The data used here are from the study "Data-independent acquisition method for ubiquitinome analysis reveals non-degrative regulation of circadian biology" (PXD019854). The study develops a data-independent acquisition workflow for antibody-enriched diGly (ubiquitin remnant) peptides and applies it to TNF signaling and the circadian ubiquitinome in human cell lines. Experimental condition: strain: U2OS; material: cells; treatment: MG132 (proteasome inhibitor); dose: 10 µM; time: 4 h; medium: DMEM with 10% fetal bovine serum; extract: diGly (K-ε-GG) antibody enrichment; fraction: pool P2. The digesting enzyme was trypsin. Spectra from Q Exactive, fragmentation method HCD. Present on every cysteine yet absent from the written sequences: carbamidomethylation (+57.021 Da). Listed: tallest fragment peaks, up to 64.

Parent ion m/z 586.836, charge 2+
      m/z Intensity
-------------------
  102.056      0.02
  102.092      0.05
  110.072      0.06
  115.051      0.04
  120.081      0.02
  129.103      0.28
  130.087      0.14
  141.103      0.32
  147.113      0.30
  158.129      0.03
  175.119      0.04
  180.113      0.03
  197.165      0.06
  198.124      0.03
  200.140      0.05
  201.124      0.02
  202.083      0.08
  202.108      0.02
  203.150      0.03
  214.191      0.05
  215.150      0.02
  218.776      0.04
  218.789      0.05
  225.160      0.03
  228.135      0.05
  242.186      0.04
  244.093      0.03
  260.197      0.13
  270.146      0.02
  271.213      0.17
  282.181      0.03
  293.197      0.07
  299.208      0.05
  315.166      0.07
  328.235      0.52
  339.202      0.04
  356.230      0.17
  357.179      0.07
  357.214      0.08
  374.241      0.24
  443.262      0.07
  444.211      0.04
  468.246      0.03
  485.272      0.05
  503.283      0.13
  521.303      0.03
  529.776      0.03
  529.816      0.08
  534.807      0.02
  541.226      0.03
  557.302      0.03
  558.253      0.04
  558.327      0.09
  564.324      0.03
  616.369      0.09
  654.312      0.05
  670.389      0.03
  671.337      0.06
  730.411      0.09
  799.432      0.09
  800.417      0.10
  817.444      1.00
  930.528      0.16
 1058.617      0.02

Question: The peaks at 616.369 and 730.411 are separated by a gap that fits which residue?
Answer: They sit 114.042 apart, and that matches asparagine (N) (residue mass 114.043).

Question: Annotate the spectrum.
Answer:
* 147.113 = y1
* 260.197 = y2
* 374.241 = y3
* 503.283 = y4
* 616.369 = y5
* 730.411 = y6
* 817.444 = y7
* 930.528 = y8
* 356.230 = b2
* 443.262 = b3
* 557.302 = b4
* 670.389 = b5
* 799.432 = b6
* 129.103 = y1-H2O
* 130.087 = y1-NH3
* 242.186 = y2-H2O
* 357.214 = y3-NH3
* 485.272 = y4-H2O
* 800.417 = y7-NH3
* 339.202 = b2-NH3
* 215.150 = a1
* 328.235 = a2
* 200.140 = int NL-CO
* 201.124 = int IS
* 202.083 = int SN
* 228.135 = int NL
* 244.093 = int EN
* 315.166 = int ISN
* 357.179 = int NLE
* 444.211 = int SNLE
* 102.056 = imm(E)

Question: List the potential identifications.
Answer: K(gg)ISNLENLK (prob. 99%)

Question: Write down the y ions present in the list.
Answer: y1, y2, y3, y4, y5, y6, y7 and y8.

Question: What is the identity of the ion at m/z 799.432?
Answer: m/z 799.432 corresponds to b6, i.e. the first 6 residues (KISNLE), charge 1+.